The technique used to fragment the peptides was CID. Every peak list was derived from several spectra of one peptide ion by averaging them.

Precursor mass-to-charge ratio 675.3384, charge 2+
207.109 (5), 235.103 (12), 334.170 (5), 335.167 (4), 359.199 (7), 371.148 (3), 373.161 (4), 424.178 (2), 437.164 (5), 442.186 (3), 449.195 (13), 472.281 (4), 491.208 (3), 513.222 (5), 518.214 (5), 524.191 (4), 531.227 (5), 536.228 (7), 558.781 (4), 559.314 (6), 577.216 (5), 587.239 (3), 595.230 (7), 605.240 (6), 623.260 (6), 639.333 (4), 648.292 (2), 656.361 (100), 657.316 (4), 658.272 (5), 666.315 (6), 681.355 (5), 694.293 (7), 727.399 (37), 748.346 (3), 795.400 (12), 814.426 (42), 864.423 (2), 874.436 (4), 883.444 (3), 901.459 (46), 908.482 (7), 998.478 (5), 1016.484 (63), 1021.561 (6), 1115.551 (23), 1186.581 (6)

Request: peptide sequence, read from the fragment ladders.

Since the precursor at m/z 675.3384 has charge 2+, its neutral mass is 1348.662 Da.

Starting from water plus a proton (19.018), the y series reads from the C-terminus:
y 359.199: +340.181 = an unassigned stretch
y 472.281: +113.082 = L/I
y 559.314: +87.033 = S
y 656.361: +97.047 = P
y 727.399: +71.038 = A
y 814.426: +87.027 = S
y 901.459: +87.033 = S
y 1016.484: +115.025 = D
y 1115.551: +99.067 = V
y 1186.581: +71.030 = A
Delta mass, final y ion to intact peptide (MH+): 163.09 = Y

Take a proton (1.007) as the start and read the b series from the N-terminus:
b2 235.103: +234.096 = a gap that could be A + Y, or F + S, or H + P
b3 334.170: +99.067 = V
b4 449.195: +115.025 = D
b5 536.228: +87.033 = S
b6 623.260: +87.032 = S
b7 694.293: +71.033 = A

Combined: YAVDSSAPSL<gap 340.181>. These steps give only the mass of each gap. Read L as L or I.

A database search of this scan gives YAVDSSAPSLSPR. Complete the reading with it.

SPR accounts for the 340.181 gap (calc. 340.186).
Whole peptide: calculated 1348.662 Da, measured 1348.662.

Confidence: confident
Matched peaks:
y3 359.199
y4 472.281
y5 559.314
y6 656.361
y7 727.399
y8 814.426
y9 901.459
y10 1016.484
y11 1115.551
y12 1186.581
b2 235.103
b3 334.170
b4 449.195
b5 536.228
b6 623.260
b7 694.293
y6-NH3 639.333
y9-H2O 883.444
y10-H2O 998.478
b5-H2O 518.214
b6-H2O 605.240
a2 207.109
parent-H2O^2+ 666.315
internal AVDS 373.161